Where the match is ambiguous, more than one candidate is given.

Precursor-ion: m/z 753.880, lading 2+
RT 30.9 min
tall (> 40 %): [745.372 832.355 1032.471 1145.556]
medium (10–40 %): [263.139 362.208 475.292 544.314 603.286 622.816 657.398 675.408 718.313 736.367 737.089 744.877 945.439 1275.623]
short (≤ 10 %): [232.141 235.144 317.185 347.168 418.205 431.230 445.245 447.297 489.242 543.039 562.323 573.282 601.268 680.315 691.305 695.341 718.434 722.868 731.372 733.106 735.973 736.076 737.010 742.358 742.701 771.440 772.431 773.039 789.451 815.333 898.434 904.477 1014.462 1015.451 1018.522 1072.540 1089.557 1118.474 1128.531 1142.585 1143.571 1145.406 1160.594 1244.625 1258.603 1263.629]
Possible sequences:
1) VYVISLNDNAADGR (99%)
Modifications: none | Intensity explained: 85% | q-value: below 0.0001 | Taxon: Staphylococcus aureus | Neutral mass: 1505.745 Da
Fragment ions:
y2+	232.141
a2+	235.144
b2+	263.139
y3+	347.168
b3+	362.208
y4+	418.205
a4+	447.297
b4+	475.292
y5+	489.242
b5-H2O+	544.314
b5+	562.323
y11++	573.282
y6+	603.286
y12++	622.816
b6-H2O+	657.398
b6+	675.408
y13-H2O++	695.341
y7+	718.313
precursor-H2O++	744.877
precursor-NH3++	745.372
b7-H2O+	771.440
b7-NH3+	772.431
b7+	789.451
y8-NH3+	815.333
y8+	832.355
b8+	904.477
y9+	945.439
y10-H2O+	1014.462
y10-NH3+	1015.451
b9+	1018.522
y10+	1032.471
b10-NH3+	1072.540
b10+	1089.557
y11-NH3+	1128.531
b11-H2O+	1142.585
b11-NH3+	1143.571
y11+	1145.556
b11+	1160.594
y12+	1244.625
b12-NH3+	1258.603
b12+	1275.623

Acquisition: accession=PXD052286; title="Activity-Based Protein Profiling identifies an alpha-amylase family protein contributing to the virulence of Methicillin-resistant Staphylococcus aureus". The specimen is from Staphylococcus aureus. Conditions of this sample: strain: USA300 JE2; material: cells; medium: tryptic soy agar with 100 mM MgCl2; time: 24 h growth; extract: streptavidin enrichment of probe-labelled proteins. Peptides were produced with trypsin as the protease. Acquired on LTQ Orbitrap with CID.